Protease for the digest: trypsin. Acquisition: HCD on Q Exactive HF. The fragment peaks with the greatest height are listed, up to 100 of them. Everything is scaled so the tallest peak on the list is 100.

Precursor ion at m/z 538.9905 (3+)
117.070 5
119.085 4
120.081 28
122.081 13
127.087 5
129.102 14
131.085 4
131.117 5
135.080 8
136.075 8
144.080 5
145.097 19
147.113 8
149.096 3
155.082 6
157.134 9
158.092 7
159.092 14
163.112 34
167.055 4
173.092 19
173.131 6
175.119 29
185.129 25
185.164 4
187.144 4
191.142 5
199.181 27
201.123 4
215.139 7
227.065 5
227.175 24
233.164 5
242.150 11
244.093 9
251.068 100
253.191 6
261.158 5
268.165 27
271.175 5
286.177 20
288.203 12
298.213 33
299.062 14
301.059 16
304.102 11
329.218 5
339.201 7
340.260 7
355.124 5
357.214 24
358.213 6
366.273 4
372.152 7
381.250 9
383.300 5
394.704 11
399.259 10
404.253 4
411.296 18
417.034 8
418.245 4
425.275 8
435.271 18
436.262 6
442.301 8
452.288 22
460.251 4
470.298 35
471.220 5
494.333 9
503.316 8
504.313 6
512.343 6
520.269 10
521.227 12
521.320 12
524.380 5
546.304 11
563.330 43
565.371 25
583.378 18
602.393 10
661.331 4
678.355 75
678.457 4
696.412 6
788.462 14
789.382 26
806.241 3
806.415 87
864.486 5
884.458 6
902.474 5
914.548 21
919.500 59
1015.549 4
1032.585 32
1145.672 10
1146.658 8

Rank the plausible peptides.
1. ATLALIILQDQFLR, 0.99

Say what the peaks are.
175.119: y1+, 288.203: y2+, 435.271: y3+, 563.330: y4+, 678.355: y5+, 806.415: y6+, 919.500: y7+, 460.251: y7++, 1032.585: y8+, 1145.672: y9+, 173.092: b2+, 286.177: b3+, 357.214: b4+, 470.298: b5+, 583.378: b6+, 158.092: y1-NH3+, 271.175: y2-NH3+, 418.245: y3-NH3+, 546.304: y4-NH3+, 661.331: y5-NH3+, 789.382: y6-NH3+, 394.704: y6-H2O++, 902.474: y7-NH3+, 1015.549: y8-NH3+, 155.082: b2-H2O+, 268.165: b3-H2O+, 339.201: b4-H2O+, 452.288: b5-H2O+, 565.371: b6-H2O+, 678.457: b7-H2O+, 145.097: a2+, 329.218: a4+, 442.301: a5+, 157.134: internal LA-CO, 185.129: internal LA, 187.144: internal TL-CO, 199.181: internal LI-CO, 215.139: internal TL, 227.175: internal LI, 233.164: internal FL-CO, 242.150: internal LQ, 244.093: internal QD, 261.158: internal FL, 298.213: internal LAL, 340.260: internal LII, 372.152: internal QDQ, 399.259: internal TLAL, 411.296: internal LALI, 120.081: Imm-F

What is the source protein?
DUF924 domain-containing protein (pdam_00002211, A0A3M6U1K7, Pocillopora damicornis), residues 64 to 77.